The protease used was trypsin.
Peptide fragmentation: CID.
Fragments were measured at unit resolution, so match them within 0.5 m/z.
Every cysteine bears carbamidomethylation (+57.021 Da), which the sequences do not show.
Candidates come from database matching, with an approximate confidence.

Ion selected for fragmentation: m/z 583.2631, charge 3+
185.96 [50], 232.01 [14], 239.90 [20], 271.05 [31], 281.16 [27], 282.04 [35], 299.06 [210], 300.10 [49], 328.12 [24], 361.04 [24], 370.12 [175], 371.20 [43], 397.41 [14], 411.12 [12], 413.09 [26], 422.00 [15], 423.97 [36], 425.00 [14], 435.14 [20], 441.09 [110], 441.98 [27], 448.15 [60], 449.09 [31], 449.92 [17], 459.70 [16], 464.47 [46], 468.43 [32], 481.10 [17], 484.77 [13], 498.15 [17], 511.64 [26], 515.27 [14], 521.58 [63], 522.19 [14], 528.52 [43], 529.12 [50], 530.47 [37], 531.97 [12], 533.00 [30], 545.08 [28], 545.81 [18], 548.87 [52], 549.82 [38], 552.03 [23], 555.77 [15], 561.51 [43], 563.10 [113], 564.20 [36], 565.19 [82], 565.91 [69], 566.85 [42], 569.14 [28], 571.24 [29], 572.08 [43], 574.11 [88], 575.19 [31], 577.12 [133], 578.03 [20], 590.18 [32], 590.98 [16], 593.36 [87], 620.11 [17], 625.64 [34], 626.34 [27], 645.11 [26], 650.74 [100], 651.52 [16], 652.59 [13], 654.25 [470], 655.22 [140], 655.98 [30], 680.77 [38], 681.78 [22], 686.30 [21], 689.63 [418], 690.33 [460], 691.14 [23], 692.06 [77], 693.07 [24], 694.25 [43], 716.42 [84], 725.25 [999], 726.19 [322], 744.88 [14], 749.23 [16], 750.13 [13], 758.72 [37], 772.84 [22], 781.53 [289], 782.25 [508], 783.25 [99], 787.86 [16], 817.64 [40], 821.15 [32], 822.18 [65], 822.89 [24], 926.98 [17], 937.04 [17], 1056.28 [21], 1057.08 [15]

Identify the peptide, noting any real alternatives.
{"NALAAGADKDEEDSEGR": "high"}

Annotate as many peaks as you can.
b2: 185.96
a3: 271.05
b3: 299.06
y3: 361.04
b4: 370.12
b4 iso1: 371.20
b5: 441.09
b5 iso1: 441.98
y4: 448.15
y5: 563.10
y5 iso1: 564.20
b7: 569.14
precursor-H2O³⁺: 577.12
y10²⁺: 590.18
b12²⁺: 593.36
y11²⁺: 625.64
b13²⁺: 650.74
y12²⁺: 654.25
y13²⁺: 689.63
b14²⁺: 694.25
y14-H2O²⁺: 716.42
y14²⁺: 725.25
b15²⁺: 758.72
y15²⁺: 782.25
y7: 821.15

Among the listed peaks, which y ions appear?
y3, y4, y5, y7, y10, y11, y12, y13, y14 and y15.

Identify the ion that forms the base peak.
m/z 725.25 corresponds to y14²⁺, i.e. the last 14 residues (AAGADKDEEDSEGR), charge 2+.